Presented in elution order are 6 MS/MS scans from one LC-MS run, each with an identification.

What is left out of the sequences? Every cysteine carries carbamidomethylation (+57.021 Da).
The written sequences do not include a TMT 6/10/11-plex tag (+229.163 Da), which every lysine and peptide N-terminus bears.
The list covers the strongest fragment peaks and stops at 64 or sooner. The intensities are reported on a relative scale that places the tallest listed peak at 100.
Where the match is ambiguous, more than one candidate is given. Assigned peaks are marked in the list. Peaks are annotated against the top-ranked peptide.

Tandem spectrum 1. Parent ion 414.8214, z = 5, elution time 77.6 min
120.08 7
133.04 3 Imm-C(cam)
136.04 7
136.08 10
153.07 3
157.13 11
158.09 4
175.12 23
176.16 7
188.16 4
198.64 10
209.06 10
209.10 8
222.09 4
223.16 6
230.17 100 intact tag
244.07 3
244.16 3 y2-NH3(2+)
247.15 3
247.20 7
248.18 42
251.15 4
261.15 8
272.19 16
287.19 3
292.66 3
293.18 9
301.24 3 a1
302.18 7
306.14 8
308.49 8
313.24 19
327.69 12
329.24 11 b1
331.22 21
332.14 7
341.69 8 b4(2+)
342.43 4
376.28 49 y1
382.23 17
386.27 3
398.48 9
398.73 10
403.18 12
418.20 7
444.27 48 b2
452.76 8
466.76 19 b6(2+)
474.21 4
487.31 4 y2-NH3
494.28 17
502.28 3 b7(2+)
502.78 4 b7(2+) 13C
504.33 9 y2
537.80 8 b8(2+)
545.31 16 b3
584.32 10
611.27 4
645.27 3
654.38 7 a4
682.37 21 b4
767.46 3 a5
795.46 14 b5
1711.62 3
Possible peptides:
1) VDTHIHAAACM[+15.9949]NQK (prob. 90%)
Mods: oxidation on M11
Chemical formula: C81[13C]8H146N24[15N]2O26S2
Share of listed intensity explained: 45%
Bonds covered: 10 of 13
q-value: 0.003

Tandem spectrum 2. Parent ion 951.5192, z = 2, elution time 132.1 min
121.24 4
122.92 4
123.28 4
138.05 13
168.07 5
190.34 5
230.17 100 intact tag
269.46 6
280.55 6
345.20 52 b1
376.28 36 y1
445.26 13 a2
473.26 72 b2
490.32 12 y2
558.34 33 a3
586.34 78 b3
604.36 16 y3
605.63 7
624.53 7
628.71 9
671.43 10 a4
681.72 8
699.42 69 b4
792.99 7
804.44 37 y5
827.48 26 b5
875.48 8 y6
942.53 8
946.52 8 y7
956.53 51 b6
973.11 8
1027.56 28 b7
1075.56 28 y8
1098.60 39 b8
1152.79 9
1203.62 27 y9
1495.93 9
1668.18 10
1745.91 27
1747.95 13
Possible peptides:
1) DQLIQEAAAENNK (prob. 99%)
Mods: only the fixed ones
Chemical formula: C75[13C]8H138N20[15N]2O28
Share of listed intensity explained: 82%
Bonds covered: 11 of 12
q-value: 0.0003

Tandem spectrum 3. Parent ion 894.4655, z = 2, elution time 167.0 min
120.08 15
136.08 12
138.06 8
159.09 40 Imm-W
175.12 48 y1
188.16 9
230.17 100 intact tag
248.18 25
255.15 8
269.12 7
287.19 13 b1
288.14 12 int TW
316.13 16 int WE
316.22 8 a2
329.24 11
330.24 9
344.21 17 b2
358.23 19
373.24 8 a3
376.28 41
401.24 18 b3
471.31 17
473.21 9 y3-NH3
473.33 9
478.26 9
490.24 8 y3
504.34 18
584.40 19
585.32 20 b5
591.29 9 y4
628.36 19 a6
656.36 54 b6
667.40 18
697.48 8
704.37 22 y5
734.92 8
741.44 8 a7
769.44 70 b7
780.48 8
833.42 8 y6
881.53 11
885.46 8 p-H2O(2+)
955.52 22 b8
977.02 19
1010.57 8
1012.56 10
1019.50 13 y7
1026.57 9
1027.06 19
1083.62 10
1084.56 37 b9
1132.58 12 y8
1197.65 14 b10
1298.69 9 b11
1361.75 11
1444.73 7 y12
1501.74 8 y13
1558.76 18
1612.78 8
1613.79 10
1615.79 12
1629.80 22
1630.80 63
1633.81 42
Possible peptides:
1) GGGPSALWEITWER (prob. 99%)
Mods: only the fixed ones
Chemical formula: C79[13C]4H123N20[15N]O23
Share of listed intensity explained: 53%
Bonds covered: 11 of 13
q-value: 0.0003

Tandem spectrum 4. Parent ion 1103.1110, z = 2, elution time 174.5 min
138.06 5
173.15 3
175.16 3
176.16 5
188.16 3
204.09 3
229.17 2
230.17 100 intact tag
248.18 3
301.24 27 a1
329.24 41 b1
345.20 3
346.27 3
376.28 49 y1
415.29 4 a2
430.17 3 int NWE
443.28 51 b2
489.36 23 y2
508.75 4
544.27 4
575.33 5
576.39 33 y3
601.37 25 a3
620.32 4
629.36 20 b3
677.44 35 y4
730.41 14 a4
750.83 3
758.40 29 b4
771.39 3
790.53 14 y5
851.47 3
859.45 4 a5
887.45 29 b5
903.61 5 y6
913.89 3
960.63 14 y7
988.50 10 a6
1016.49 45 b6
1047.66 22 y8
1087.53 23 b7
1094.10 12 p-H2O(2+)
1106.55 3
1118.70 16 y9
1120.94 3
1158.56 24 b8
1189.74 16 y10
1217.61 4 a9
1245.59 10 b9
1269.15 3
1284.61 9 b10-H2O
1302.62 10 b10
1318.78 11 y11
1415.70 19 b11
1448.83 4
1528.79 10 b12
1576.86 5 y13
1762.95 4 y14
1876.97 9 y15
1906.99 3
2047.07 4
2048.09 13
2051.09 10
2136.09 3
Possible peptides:
1) VNWEEEAASGLLTSLK (prob. 99%)
Mods: only the fixed ones
Chemical formula: C93[13C]8H163N21[15N]2O31
Share of listed intensity explained: 88%
Bonds covered: 15 of 15
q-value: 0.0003

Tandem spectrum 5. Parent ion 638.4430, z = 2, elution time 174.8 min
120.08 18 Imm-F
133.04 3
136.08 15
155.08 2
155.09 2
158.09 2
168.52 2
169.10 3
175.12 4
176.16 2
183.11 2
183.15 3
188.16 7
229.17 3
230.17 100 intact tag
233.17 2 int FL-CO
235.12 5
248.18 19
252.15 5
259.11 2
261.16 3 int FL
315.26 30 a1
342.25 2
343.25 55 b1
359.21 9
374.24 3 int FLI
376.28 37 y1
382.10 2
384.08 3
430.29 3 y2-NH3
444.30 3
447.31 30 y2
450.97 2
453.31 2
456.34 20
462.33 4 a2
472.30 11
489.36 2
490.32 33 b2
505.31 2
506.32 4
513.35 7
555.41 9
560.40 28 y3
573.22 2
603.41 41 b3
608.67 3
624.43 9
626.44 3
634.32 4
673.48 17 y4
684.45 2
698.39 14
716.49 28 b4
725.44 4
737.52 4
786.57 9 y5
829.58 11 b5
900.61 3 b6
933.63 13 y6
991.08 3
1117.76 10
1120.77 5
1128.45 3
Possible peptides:
1) LFLILAK (prob. 99%)
Mods: only the fixed ones
Chemical formula: C58[13C]8H112N10[15N]2O12
Share of listed intensity explained: 67%
Bonds covered: 6 of 6
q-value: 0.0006

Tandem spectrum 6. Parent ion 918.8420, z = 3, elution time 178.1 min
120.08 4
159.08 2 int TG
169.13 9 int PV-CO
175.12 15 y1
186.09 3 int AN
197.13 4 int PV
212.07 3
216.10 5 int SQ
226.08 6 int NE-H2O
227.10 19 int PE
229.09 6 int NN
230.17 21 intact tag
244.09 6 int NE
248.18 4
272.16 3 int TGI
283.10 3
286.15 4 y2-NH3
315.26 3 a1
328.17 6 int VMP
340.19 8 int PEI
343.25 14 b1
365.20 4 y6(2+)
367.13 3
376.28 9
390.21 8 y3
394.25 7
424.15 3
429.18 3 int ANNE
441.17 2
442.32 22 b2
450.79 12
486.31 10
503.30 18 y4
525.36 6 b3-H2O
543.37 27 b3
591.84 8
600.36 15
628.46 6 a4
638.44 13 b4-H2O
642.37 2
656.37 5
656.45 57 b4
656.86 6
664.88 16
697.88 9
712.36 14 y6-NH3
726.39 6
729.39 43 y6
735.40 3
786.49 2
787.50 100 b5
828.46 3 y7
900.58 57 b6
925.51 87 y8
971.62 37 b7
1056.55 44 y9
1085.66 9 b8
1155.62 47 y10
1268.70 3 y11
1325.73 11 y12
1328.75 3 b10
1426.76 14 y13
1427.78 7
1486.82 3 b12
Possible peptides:
1) LVTIMLANNETGIVMPVPEISQR (prob. 99%)
Mods: only the fixed ones
Chemical formula: C118[13C]4H209N30[15N]O36S2
Share of listed intensity explained: 85%
Bonds covered: 19 of 22
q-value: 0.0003

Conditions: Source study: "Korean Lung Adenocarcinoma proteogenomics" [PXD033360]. Organism of origin: Homo sapiens. The sample: material: lung tissue; clinical group: never-smoker lung adenocarcinoma without EGFR or ALK alteration; extract: tryptic peptides, high-pH reversed-phase fraction, global proteome; fraction: 23. Digestion protease: trypsin. Run on Q Exactive, fragmented with HCD.